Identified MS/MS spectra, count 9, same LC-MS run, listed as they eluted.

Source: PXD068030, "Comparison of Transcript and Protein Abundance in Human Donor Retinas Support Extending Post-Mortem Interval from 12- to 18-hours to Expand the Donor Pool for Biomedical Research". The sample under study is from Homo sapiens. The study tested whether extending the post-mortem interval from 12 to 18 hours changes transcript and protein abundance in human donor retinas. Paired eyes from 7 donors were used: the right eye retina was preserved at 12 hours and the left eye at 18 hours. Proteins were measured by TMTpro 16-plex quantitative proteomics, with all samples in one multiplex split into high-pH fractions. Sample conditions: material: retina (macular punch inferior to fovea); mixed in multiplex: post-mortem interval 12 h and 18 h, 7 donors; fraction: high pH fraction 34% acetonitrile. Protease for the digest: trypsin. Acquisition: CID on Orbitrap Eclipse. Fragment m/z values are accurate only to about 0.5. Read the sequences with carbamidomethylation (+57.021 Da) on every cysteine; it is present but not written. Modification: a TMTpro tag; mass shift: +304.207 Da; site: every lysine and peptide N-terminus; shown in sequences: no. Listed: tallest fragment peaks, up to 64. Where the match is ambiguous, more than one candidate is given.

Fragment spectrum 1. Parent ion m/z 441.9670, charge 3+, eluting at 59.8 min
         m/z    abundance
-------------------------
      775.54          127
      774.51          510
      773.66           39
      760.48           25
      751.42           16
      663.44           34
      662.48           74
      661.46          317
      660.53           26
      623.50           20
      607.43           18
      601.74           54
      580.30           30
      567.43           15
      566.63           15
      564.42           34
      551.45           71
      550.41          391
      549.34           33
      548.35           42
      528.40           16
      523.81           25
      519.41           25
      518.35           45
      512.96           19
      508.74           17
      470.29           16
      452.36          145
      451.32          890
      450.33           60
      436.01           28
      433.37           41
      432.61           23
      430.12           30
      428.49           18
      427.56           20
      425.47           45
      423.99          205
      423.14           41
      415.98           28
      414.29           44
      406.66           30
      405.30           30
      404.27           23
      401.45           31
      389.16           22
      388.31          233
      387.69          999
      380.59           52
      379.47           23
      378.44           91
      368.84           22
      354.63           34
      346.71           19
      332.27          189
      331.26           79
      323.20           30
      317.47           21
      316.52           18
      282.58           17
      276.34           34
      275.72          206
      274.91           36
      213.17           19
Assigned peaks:
ion	m/z
y1 +K	451.32
y2 +V	550.41
y2++	275.72
y3++ +L	332.27
b1 +V	404.27
b3 +SG	548.35
b4 +I	661.46
b4++	331.26
b5 +L	774.51
b5++	387.69
y1-H2O	433.37
y1 13C	452.36
y2 13C	551.45
b4 13C	662.48
b5 13C	775.54
Assignment: VSGILVK
Conf.: 0.95
Could also be: none
Formula: C49[13C]14H112N10[15N]4O15
Monoisotopic mass: 1322.8783 Da
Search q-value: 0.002
Protein's organism: Homo sapiens

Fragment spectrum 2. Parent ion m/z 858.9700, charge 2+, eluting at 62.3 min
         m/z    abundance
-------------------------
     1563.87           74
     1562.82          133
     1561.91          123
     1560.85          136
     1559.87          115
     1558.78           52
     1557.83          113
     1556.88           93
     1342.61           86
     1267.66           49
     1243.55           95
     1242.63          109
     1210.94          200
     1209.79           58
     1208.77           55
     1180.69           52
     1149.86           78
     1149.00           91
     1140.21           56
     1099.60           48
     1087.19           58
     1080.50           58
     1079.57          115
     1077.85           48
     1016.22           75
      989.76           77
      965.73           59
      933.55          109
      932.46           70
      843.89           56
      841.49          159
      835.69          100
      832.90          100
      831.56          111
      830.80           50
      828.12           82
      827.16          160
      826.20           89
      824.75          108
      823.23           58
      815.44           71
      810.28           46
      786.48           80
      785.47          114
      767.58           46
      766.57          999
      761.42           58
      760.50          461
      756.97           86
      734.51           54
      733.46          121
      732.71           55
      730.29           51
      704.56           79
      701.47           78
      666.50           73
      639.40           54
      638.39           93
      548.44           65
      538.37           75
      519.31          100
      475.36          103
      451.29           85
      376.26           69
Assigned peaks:
ion	m/z
y1 +K	451.29
y2 +S	538.37
y3 +Y	701.47
y5 +AC	932.46
y6 +F	1079.57
y7 +Y	1242.63
b1 +A	376.26
b2 +V	475.36
b3 +Y	638.39
b4 +F	785.47
y6 13C	1080.50
y7 13C	1243.55
Assignment: AVYFACYSK
Conf.: 0.90
Could also be: none
Formula: C68[13C]14H123N13[15N]4O20S
Monoisotopic mass: 1715.9202 Da
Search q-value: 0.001
Protein's organism: Homo sapiens

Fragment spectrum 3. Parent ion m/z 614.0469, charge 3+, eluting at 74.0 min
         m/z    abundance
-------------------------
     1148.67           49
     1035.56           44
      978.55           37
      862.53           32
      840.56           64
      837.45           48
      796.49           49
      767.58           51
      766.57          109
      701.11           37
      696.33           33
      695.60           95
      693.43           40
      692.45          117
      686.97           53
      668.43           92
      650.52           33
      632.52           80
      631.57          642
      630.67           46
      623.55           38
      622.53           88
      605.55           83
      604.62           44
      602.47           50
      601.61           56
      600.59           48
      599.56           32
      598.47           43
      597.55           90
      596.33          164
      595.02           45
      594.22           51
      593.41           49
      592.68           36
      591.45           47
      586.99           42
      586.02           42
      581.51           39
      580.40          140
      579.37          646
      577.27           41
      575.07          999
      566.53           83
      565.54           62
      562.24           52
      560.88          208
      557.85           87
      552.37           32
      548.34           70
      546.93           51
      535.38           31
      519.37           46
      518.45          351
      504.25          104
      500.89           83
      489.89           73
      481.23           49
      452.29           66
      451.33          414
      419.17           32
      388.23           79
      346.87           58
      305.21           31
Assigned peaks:
ion	m/z
y1 +K	451.33
y2 +Q	579.37
y3 +I	692.45
y5 +GL	862.53
b3 +YSL	668.43
b6 +PNV	978.55
b6++	489.89
b7 +G	1035.56
b7++	518.45
b8 +L	1148.67
b8++	575.07
b9++ +I	631.57
b10++ +Q	695.60
b9-H2O++	622.53
y1 13C	452.29
y2 13C	580.40
y3 13C	693.43
Assignment: YSLPNVGLIQK
Conf.: 0.99
Could also be: none
Formula: C73[13C]14H144N16[15N]4O22
Monoisotopic mass: 1839.1115 Da
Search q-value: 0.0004
Protein's organism: Homo sapiens

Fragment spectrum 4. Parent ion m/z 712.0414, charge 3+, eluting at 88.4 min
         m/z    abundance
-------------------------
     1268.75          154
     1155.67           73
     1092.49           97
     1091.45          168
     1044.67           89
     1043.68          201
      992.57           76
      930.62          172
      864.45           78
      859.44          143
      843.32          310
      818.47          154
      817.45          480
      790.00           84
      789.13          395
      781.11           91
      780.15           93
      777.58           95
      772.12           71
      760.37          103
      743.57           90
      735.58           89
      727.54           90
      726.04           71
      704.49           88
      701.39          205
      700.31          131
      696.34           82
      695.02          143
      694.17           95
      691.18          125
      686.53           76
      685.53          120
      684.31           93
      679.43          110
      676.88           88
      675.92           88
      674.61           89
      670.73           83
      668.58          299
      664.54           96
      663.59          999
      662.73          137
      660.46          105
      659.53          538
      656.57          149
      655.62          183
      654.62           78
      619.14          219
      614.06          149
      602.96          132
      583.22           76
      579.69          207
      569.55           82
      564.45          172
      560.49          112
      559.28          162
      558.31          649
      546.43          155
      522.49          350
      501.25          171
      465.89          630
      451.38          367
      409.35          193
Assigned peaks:
ion	m/z
y4	501.25
y5 +G	558.31
y9	1091.45
y9++	546.43
y10++ +I	602.96
b4	704.49
b6 +II	930.62
b6++	465.89
b7 +I	1043.68
b7++	522.49
b8++ +N	579.69
b11++ +CVC	789.13
y6-H2O	700.31
y7++ or b5++	409.35
b9++ or y11++	659.53
y13++ or b11-H2O++	780.15
y5 13C	559.28
b7 13C	1044.67
y9 13C	1092.49
Assignment: SALQIIINCVCGPDNR
Conf.: 0.99
Could also be: none
Formula: C83[13C]7H153N25[15N]2O28S2
Monoisotopic mass: 2133.0995 Da
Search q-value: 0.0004
Protein's organism: Homo sapiens

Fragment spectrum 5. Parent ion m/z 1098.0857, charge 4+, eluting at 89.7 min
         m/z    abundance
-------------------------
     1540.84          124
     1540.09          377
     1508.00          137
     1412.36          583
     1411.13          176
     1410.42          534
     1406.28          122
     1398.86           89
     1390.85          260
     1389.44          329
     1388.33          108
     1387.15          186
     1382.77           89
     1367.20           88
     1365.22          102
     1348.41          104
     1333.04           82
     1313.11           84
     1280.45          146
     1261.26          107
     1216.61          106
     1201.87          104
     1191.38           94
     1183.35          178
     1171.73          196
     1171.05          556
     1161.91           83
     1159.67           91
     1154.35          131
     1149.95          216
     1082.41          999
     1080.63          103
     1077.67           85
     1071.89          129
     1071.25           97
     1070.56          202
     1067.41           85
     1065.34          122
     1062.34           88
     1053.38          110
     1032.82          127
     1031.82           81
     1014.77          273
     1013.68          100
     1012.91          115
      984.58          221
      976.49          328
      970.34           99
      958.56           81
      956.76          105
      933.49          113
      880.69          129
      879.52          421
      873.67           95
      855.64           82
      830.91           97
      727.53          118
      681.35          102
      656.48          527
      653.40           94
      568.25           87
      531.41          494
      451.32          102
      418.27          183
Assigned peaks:
ion	m/z
y1 +K	451.32
y3 +TT	653.40
y5 +PE	879.52
y6++ +K	656.48
y15++	1183.35
y16+++ +K	933.49
y17+++ +E	976.49
y18+++ +D	1014.77
b18++	1365.22
b21++ +YAD	1540.09
b22+++ +K	1171.05
y5 13C	880.69
Assignment: TLM[Oxidation]FGSYLDDEKNWGLSFYADKPETTK
Conf.: 0.98
Could also be: none
Formula: C176[13C]28H310N36[15N]8O59S
Monoisotopic mass: 4388.3033 Da
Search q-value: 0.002
Protein's organism: Homo sapiens

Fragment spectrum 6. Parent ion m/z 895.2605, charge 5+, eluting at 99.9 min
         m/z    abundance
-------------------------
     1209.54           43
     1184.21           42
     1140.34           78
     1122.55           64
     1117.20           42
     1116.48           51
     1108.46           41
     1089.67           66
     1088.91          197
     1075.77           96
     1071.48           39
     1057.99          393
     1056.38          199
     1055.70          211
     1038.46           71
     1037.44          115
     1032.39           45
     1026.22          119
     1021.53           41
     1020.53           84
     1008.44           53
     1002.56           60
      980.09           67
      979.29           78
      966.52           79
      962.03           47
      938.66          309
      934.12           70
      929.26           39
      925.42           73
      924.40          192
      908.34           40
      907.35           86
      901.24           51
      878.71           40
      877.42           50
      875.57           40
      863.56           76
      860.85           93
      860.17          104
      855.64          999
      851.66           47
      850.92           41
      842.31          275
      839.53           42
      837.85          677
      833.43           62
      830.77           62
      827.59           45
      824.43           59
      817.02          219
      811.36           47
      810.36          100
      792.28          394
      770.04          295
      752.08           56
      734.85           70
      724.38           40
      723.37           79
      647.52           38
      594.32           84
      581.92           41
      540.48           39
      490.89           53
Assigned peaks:
ion	m/z
y5	594.32
y6 +E	723.37
y7 +S	810.36
y8 +N	924.40
y9 +L	1037.44
y10 +A	1108.46
y11 +T	1209.54
y20++	1055.70
b28+++	1088.91
y8-NH3	907.35
y9-NH3	1020.53
y6 13C	724.38
y7 13C	811.36
y8-NH3 13C	908.34
y8 13C	925.42
y9-NH3 13C	1021.53
y9 13C	1038.46
Assignment: AALPSHVVTMLDNFPTNLHPM[Oxidation]SQLSAAVTALNSESNFAR
Conf.: 0.85
Could also be: AALPSHVVTM[Oxidation]LDNFPTNLHPMSQLSAAVTALNSESNFAR 0.05
The fragments leave the site open.
Formula: C189[13C]7H312N52[15N]2O61S2
Monoisotopic mass: 4471.2589 Da
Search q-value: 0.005
Protein's organism: Homo sapiens

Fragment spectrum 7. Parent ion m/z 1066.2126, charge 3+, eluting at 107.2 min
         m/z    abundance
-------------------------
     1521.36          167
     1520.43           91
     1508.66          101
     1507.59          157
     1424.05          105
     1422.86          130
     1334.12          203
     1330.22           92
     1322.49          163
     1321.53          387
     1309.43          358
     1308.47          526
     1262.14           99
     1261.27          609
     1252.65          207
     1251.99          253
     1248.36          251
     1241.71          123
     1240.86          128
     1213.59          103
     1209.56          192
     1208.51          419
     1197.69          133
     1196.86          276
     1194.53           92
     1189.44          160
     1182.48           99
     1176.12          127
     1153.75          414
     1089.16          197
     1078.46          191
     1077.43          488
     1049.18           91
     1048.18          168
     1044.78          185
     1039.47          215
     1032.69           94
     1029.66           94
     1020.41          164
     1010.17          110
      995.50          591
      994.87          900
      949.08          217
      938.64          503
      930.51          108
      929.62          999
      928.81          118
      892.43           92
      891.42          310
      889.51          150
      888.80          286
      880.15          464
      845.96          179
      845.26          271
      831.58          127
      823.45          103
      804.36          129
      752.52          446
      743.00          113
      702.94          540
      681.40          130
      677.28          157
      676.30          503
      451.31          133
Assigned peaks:
ion	m/z
y6	676.30
y7 +Q	804.36
y8 +S	891.42
y9 +E	1020.41
y10 +G	1077.43
y11 +M	1208.51
y12 +L	1321.53
y14 +SV	1507.59
b6++	702.94
b7++ +V	752.52
b10++ +WSV	938.64
b11++ +L	994.87
b13++ +MG	1089.16
b14++ +E	1153.75
b16++ +SQ	1261.27
y6 13C	677.28
y8 13C	892.43
y10 13C	1078.46
y11 13C	1209.56
y12 13C	1322.49
y14 13C	1508.66
Assignment: EKEFFDVWSVLMGESQPYSGPR
Conf.: 0.99
Could also be: none
Formula: C134[13C]14H220N30[15N]4O42S
Monoisotopic mass: 3195.6196 Da
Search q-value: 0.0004
Protein's organism: Homo sapiens

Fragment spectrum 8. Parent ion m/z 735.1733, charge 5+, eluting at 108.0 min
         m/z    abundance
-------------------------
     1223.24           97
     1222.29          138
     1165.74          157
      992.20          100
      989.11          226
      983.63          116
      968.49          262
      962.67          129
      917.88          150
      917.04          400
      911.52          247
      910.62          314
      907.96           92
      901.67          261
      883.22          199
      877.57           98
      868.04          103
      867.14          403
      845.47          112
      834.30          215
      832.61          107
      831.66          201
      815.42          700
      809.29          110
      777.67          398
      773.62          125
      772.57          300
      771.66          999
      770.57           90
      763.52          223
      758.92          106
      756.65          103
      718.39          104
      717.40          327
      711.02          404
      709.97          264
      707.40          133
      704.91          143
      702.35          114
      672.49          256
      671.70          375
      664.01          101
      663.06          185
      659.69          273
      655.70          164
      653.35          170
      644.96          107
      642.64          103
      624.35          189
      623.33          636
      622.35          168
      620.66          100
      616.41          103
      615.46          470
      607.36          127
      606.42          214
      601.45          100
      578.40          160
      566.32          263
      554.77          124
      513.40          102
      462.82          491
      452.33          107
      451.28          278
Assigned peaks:
ion	m/z
y1 +K	451.28
y2 +D	566.32
y3 +G	623.33
y4 +F	770.57
y6++ +PG	462.82
y7++ +T	513.40
y9++ +GM[Oxidation]	615.46
b9++	653.35
b10++ +I	709.97
b12++ +NE	831.66
b13++ +A	867.14
b14++ +S	910.62
b15++ +Y	992.20
b18++ +M[Oxidation]SI	1165.74
b19++ +L	1222.29
y1 13C	452.33
y3 13C	624.35
Assignment: GVFHGIENFINEASYM[Oxidation]SILGM[Oxidation]TPGFGDK
Conf.: 0.99
Could also be: none
Formula: C153[13C]14H253N35[15N]4O49S2
Monoisotopic mass: 3670.8297 Da
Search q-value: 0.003
Protein's organism: Homo sapiens

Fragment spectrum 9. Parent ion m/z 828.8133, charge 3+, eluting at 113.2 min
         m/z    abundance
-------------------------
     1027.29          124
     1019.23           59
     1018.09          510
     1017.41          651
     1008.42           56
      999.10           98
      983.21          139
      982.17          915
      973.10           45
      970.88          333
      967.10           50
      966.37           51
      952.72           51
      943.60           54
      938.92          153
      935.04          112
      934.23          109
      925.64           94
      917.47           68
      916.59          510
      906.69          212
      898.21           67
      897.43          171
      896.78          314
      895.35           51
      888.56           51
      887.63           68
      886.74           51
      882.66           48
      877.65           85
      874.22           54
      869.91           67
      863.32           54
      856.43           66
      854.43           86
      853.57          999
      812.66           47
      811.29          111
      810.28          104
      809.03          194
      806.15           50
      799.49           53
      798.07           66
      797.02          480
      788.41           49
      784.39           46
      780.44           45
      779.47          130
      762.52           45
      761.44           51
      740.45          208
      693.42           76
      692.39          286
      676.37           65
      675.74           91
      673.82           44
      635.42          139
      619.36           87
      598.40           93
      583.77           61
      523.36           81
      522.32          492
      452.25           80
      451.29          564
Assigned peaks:
ion	m/z
y1 +K	451.29
y2 +A	522.32
y3 +L	635.42
y4 +G	692.39
y5 +S	779.47
b5	895.35
b9++	619.36
b10++ +L	675.74
b11++ +E	740.45
b12++ +L	797.02
b13++ +L	853.57
b14++ +S	896.78
b15++ +G	925.64
b16++ +L	982.17
b17++ +A	1017.41
y5-H2O	761.44
b15-H2O++	916.59
y1 13C	452.25
y2 13C	523.36
y4 13C	693.42
y5 13C	780.44
Assignment: QDM[Oxidation]SISLAALELLSGLAK
Conf.: 0.90
Could also be: none
Formula: C97[13C]14H192N22[15N]4O34S
Monoisotopic mass: 2483.4166 Da
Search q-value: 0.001
Protein's organism: Homo sapiens